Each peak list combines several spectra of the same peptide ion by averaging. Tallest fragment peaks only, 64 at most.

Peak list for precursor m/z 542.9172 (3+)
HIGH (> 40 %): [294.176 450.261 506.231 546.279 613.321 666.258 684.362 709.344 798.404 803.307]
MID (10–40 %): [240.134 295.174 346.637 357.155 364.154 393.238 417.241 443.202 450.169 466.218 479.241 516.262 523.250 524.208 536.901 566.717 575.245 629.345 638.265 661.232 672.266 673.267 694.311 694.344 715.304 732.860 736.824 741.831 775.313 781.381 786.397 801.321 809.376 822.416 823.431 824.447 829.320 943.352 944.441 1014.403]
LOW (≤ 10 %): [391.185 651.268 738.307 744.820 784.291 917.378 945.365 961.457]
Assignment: DGHPVC[+57.0215]YNAYGVFK
Match confidence: 99%
Molecular formula: C74H103N19O21S
Theoretical neutral mass: 1625.7297 Da
Interpreted peaks:
mz,ion
294.176,y2
295.174,y2 M+1
357.155,int PVC[+57.0215]
391.185,y7-NH3++
393.238,y3
450.261,y4
506.231,b5
536.901,precursor-H2O+++
613.321,y5
638.265,a6
666.258,b6
684.362,y6
781.381,y7-NH3
798.404,y7
801.321,a7
829.320,b7
943.352,b8
944.441,y8-NH3
961.457,y8
1014.403,b9

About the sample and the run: Sample from Zea mays. The method of fragmentation was CID.